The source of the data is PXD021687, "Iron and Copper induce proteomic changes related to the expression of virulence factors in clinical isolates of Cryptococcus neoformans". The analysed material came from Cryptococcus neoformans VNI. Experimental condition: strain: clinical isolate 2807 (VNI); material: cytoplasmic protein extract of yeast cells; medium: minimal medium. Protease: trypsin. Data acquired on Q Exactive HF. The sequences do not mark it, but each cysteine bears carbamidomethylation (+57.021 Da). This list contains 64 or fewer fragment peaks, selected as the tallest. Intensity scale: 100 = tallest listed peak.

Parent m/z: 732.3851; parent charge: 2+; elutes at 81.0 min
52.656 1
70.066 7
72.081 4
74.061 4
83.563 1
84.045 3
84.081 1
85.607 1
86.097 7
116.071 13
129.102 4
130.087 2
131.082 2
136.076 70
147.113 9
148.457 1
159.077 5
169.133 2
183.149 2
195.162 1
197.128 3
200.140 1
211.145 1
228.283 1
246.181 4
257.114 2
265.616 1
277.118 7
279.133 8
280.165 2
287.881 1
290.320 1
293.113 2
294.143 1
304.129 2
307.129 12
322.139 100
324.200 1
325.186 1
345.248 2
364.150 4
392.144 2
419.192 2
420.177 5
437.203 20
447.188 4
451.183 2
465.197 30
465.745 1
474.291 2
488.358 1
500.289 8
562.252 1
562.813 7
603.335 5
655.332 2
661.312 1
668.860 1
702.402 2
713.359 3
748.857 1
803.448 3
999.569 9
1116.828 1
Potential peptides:
#1 TGYE[Methyl]PVTVEEVVK [strong, 90%]
Modifications: methylation on E4; Calculated mass: 1462.7555 Da; Explained intensity: 83%; Bond coverage: 11 of 12; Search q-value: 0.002; Protein match: S-methyl-5'-thioadenosine phosphorylase (CNAG_00165, J9VDD8); Protein positions: 254-266; Organism: Cryptococcus neoformans; Order not fixed by the main ion series: T1-G2
Labelled peaks:
52.656 1 unknown
70.066 7 immonium P
72.081 4 immonium V
74.061 4 a1
83.563 1 unknown
84.045 3 immonium E-18
84.081 1 immonium K-17
85.607 1 unknown
86.097 7 unknown
116.071 13 unknown
129.102 4 y1-18
130.087 2 y1-17
131.082 2 a2
136.076 70 immonium Y
147.113 9 y1
148.457 1 unknown
159.077 5 b2
169.133 2 int(PV-28)
183.149 2 unknown
195.162 1 unknown
197.128 3 int(PV)
200.140 1 unknown
211.145 1 unknown
228.283 1 unknown
246.181 4 y2
257.114 2 unknown
265.616 1 unknown
277.118 7 unknown
279.133 8 int(YE[Methyl]-28)
280.165 2 unknown
287.881 1 unknown
290.320 1 unknown
293.113 2 unknown
294.143 1 a3
304.129 2 b3-18
307.129 12 int(YE[Methyl])
322.139 100 b3
324.200 1 unknown
325.186 1 unknown
345.248 2 y3
364.150 4 int(GYE[Methyl])
392.144 2 unknown
419.192 2 unknown
420.177 5 unknown
437.203 20 a4
447.188 4 b4-18
451.183 2 unknown
465.197 30 b4
465.745 1 unknown
474.291 2 y4
488.358 1 unknown
500.289 8 y9^2
562.252 1 b5
562.813 7 y10-18^2
603.335 5 y5
655.332 2 int(PVTVEE)
661.312 1 b6
668.860 1 unknown
702.402 2 y6
713.359 3 unknown
748.857 1 unknown
803.448 3 y7
999.569 9 y9
1116.828 1 unknown